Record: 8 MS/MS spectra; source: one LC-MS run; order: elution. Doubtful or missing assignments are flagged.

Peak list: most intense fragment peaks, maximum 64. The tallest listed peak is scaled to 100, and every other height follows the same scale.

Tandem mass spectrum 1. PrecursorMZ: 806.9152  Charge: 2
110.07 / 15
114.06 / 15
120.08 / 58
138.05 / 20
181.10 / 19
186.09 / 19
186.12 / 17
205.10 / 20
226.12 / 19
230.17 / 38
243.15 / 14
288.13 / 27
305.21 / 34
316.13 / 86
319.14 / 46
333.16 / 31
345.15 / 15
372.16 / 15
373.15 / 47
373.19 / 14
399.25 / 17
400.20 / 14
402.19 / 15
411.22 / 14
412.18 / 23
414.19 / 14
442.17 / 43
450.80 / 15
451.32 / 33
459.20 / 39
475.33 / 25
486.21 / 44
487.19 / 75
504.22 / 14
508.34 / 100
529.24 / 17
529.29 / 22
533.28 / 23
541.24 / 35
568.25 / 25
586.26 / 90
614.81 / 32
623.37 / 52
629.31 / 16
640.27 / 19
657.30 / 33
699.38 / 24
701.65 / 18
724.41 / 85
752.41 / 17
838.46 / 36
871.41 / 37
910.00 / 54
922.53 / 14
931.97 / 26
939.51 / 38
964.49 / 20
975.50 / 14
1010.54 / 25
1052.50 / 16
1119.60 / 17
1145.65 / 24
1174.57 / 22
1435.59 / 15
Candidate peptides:
1) QGFGNVATNTDGK(+304.21) | 99%
Calculated monoisotopic mass: 1611.8177 Da
Fragment matches: 451.32 -> y1; 508.34 -> y2; 623.37 -> y3; 724.41 -> y4; 838.46 -> y5; 939.51 -> y6; 1010.54 -> y7; 186.09 -> b2; 333.16 -> b3; 504.22 -> b5; 316.13 -> b3-NH3; 373.15 -> b4-NH3; 486.21 -> b5-H2O; 487.19 -> b5-NH3; 586.26 -> b6-NH3; 657.30 -> b7-NH3; 871.41 -> b9-H2O; 205.10 -> int. GF; 319.14 -> int. FGN; 120.08 -> F immonium; 305.21 -> intact tag

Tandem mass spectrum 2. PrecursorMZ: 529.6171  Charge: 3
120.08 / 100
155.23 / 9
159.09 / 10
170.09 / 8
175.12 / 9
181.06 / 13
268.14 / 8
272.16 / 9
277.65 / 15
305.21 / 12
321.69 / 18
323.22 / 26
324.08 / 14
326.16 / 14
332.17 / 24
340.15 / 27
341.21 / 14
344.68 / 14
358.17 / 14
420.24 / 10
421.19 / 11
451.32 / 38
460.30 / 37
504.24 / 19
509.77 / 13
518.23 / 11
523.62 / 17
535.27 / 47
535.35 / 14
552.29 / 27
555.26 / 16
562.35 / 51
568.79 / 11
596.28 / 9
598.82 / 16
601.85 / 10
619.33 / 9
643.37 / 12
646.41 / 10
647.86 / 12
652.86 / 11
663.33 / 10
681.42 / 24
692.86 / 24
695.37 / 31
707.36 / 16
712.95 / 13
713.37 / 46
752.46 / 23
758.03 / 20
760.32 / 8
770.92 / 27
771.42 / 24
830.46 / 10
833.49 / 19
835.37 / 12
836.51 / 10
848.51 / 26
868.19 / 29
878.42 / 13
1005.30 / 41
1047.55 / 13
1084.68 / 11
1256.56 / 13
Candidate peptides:
1) (+304.21)-DDQDGAFT(-18.01)K(+304.21) | 85%
2) another sequence or form | 15%
Calculated monoisotopic mass: 1585.8233 Da
Fragment matches: 451.32 -> y1; 681.42 -> y3; 341.21 -> y3²⁺; 752.46 -> y4; 420.24 -> b1; 535.27 -> b2; 663.33 -> b3; 835.37 -> b5; 523.62 -> precursor-H2O³⁺; 120.08 -> F immonium; 305.21 -> intact tag

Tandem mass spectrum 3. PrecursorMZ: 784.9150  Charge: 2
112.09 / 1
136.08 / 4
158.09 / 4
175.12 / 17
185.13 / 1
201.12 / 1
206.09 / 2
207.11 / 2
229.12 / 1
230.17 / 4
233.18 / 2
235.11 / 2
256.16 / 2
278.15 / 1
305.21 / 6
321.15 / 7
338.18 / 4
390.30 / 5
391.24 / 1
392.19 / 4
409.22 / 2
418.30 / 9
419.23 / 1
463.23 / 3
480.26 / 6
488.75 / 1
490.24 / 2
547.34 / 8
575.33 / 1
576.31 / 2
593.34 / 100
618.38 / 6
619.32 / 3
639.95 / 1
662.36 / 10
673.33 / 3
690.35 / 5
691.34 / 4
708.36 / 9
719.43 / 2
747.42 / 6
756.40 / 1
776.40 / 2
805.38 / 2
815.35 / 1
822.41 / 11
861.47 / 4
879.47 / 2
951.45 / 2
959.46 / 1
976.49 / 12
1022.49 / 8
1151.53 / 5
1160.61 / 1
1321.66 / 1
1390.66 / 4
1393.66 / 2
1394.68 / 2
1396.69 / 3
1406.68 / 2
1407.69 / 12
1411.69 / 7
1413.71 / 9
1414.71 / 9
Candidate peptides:
1) (+304.21)-LEAENN(+0.98)LAAYR | 99%
Calculated monoisotopic mass: 1567.8167 Da
Fragment matches: 175.12 -> y1; 338.18 -> y2; 409.22 -> y3; 480.26 -> y4; 593.34 -> y5; 708.36 -> y6; 822.41 -> y7; 951.45 -> y8; 1022.49 -> y9; 1151.53 -> y10; 418.30 -> b1; 547.34 -> b2; 618.38 -> b3; 747.42 -> b4; 861.47 -> b5; 976.49 -> b6; 1160.61 -> b8; 158.09 -> y1-NH3; 321.15 -> y2-NH3; 392.19 -> y3-NH3; 463.23 -> y4-NH3; 576.31 -> y5-NH3; 691.34 -> y6-NH3; 805.38 -> y7-NH3; 959.46 -> b6-NH3; 390.30 -> a1; 776.40 -> precursor-NH3²⁺; 185.13 -> int. LA; 201.12 -> int. N(+0.98)L-CO; 207.11 -> int. AY-CO; 229.12 -> int. N(+0.98)L; 235.11 -> int. AY; 256.16 -> int. LAA; 419.23 -> int. LAAY; 112.09 -> R-NH3 immonium; 136.08 -> Y immonium; 305.21 -> intact tag

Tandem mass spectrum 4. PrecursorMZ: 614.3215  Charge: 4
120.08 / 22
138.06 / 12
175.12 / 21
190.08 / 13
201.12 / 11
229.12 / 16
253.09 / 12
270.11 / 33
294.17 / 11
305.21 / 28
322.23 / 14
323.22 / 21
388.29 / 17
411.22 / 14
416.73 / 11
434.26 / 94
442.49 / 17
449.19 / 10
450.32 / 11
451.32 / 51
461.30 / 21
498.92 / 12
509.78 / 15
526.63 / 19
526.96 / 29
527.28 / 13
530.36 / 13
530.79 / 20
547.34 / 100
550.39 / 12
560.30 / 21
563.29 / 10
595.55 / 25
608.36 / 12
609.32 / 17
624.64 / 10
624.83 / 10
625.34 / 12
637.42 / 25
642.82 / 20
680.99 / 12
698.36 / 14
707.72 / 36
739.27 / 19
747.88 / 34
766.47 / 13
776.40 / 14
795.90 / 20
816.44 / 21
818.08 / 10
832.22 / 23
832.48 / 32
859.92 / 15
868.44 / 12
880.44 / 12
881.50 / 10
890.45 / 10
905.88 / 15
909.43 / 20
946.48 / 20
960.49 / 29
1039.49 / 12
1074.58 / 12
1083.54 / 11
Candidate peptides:
1) (+304.21)-ELPGDSGVEFTHDESVK(+304.21) | 99%
Calculated monoisotopic mass: 2453.2571 Da
Cleavage: one end was not made by the enzyme
Fragment matches: 451.32 -> y1; 550.39 -> y2; 637.42 -> y3; 766.47 -> y4; 881.50 -> y5; 509.78 -> y6²⁺; 560.30 -> y7²⁺; 698.36 -> y9²⁺; 747.88 -> y10²⁺; 498.92 -> y10³⁺; 776.40 -> y11²⁺; 434.26 -> b1; 547.34 -> b2; 816.44 -> b5; 960.49 -> b7; 909.43 -> b14²⁺; 624.83 -> y8-H2O²⁺; 868.44 -> y13-H2O²⁺; 201.12 -> int. VE-CO; 229.12 -> int. VE; 270.11 -> int. PGD; 120.08 -> F immonium; 305.21 -> intact tag

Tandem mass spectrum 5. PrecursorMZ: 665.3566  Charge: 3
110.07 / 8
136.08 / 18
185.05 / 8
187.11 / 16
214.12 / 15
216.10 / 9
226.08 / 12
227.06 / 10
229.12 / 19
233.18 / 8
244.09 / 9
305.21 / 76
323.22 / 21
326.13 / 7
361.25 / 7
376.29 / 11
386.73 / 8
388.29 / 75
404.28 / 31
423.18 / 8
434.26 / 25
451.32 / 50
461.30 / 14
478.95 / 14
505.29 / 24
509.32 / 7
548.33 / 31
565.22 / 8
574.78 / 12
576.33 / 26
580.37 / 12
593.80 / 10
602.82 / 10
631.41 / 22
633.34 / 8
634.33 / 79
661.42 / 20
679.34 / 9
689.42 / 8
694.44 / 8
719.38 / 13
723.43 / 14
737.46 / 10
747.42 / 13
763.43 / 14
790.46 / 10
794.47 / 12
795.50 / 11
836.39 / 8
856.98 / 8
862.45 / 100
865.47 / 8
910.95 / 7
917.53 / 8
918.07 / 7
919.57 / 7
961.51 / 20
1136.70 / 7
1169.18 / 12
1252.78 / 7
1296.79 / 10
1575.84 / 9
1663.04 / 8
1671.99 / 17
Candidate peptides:
1) (+304.21)-EAELDVNEELD(-18.01)K(+304.21) | 90%
Calculated monoisotopic mass: 1993.0501 Da
Fragment matches: 451.32 -> y1; 548.33 -> y2; 661.42 -> y3; 790.46 -> y4; 434.26 -> b1; 505.29 -> b2; 634.33 -> b3; 747.42 -> b4; 862.45 -> b5; 961.51 -> b6; 386.73 -> y4-H2O²⁺; 305.21 -> intact tag

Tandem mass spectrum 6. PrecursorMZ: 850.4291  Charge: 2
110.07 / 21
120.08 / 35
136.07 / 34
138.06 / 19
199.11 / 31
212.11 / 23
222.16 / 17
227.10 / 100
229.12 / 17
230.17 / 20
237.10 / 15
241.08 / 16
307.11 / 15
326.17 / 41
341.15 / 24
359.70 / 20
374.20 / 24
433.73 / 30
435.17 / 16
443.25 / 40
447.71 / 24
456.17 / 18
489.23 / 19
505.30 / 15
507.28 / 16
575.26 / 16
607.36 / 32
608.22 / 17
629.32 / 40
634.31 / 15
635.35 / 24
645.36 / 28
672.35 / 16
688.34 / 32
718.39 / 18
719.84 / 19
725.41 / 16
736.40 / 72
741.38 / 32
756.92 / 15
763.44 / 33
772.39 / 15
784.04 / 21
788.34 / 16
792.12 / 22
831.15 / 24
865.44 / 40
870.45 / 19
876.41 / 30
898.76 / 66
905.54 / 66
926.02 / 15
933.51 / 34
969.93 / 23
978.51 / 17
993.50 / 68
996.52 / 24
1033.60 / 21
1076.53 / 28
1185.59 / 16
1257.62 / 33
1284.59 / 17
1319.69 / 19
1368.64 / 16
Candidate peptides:
1) (+304.21)-GC(+57.02)LTEQTYPEVV | 70%
2) another sequence or form | 30%
Fragment matches: 443.25 -> y4; 635.35 -> b3; 736.40 -> b4; 865.44 -> b5; 993.50 -> b6; 1257.62 -> b8; 718.39 -> b4-H2O; 1076.53 -> b7-H2O; 607.36 -> a3; 326.17 -> int. PEV; 489.23 -> int. YPEV; 136.07 -> Y immonium

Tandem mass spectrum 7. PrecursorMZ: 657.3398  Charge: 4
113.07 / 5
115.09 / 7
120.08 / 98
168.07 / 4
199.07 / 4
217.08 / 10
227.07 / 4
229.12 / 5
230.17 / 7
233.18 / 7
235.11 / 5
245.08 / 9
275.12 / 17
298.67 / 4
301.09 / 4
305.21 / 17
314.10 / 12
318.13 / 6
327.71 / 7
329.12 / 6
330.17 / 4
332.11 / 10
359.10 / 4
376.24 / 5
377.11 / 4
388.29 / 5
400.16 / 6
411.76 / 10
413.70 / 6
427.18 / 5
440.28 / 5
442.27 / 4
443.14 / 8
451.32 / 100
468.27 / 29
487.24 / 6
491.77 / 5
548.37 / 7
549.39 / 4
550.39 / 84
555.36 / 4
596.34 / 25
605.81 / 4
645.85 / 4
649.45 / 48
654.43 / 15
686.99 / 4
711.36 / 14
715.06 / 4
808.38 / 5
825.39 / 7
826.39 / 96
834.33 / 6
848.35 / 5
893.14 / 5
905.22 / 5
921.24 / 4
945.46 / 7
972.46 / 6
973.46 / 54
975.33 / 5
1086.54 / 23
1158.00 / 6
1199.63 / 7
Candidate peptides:
1) (+304.21)-YQDDFLLDESEC(+57.02)RVVK(+304.21) isolated at M+2 | 90%
Calculated monoisotopic mass: 2623.3449 Da
Fragment matches: 451.32 -> y1; 550.39 -> y2; 649.45 -> y3; 468.27 -> b1; 596.34 -> b2; 711.36 -> b3; 826.39 -> b4; 973.46 -> b5; 1086.54 -> b6; 1199.63 -> b7; 808.38 -> b4-H2O; 440.28 -> a1; 945.46 -> a5; 199.07 -> int. ES-H2O; 217.08 -> int. ES; 227.07 -> int. DE-H2O; 229.12 -> int. LD; 245.08 -> int. DE; 314.10 -> int. DES-H2O; 332.11 -> int. DES; 359.10 -> int. SEC(+57.02)-H2O; 377.11 -> int. SEC(+57.02); 120.08 -> F immonium; 305.21 -> intact tag

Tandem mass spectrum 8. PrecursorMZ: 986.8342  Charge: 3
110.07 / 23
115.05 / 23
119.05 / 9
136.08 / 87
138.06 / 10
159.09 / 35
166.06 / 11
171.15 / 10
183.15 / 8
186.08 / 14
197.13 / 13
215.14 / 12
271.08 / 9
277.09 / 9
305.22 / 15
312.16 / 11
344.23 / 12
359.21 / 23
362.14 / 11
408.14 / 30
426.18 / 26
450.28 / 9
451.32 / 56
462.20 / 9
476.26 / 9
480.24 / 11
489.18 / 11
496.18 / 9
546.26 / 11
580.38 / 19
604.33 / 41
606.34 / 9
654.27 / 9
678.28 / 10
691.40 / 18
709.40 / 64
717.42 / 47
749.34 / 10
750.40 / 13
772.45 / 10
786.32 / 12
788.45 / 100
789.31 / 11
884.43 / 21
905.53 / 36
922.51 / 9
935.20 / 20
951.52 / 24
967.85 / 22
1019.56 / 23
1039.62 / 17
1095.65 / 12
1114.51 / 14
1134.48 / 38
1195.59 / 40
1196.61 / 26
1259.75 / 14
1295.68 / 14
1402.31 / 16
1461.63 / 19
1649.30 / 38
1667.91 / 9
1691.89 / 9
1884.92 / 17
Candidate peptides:
1) (+304.21)-ANNIAYEDVVGGEDWNPVEEK(+304.21) isolated at M+2 | 90%
Calculated monoisotopic mass: 2955.4747 Da
Fragment matches: 451.32 -> y1; 709.40 -> y3; 905.53 -> y5; 1019.56 -> y6; 604.33 -> b3; 717.42 -> b4; 788.45 -> b5; 951.52 -> b6; 1195.59 -> b8; 115.05 -> int. GG; 197.13 -> int. PV; 408.14 -> int. YED; 136.08 -> Y immonium; 159.09 -> W immonium; 305.22 -> intact tag

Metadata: Source species: Homo sapiens. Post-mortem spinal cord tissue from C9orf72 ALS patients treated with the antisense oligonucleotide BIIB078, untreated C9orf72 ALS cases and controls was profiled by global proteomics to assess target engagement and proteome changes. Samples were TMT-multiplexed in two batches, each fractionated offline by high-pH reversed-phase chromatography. Sample conditions: run type: fraction series; material: spinal cord tissue; extract: high-pH reversed-phase peptide fraction; fraction: 49. The protease here was trypsin. Fragmentation was carried out by HCD, with Orbitrap Astral as the instrument.